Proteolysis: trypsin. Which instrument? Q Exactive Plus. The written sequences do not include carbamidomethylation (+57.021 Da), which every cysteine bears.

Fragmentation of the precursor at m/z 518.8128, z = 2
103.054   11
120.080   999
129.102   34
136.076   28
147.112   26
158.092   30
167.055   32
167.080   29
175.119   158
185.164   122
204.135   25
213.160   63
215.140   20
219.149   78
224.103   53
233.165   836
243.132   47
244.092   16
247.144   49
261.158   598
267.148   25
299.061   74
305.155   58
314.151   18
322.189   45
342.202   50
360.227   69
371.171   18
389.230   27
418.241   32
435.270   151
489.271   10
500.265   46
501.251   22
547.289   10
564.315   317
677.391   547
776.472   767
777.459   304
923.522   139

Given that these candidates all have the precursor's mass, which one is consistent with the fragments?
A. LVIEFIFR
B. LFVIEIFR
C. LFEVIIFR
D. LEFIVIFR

B, i.e. LFVIEIFR. Matched ions (b and y): 5 for A, 9 for B, 7 for C and 5 for D.

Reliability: very strong
Annotated peaks: 175.119: y1 | 322.189: y2 | 435.270: y3 | 564.315: y4 | 677.391: y5 | 776.472: y6 | 923.522: y7 | 261.158: b2 | 360.227: b3 | 158.092: y1-NH3 | 305.155: y2-NH3 | 418.241: y3-NH3 | 547.289: y4-NH3 | 233.165: a2 | 185.164: int(VI-CO) | 213.160: int(VI) | 215.140: int(IE-CO) | 219.149: int(FV-CO) | 243.132: int(IE) | 247.144: int(FV) | 342.202: int(VIE) | 489.271: int(FVIE) | 120.080: imm F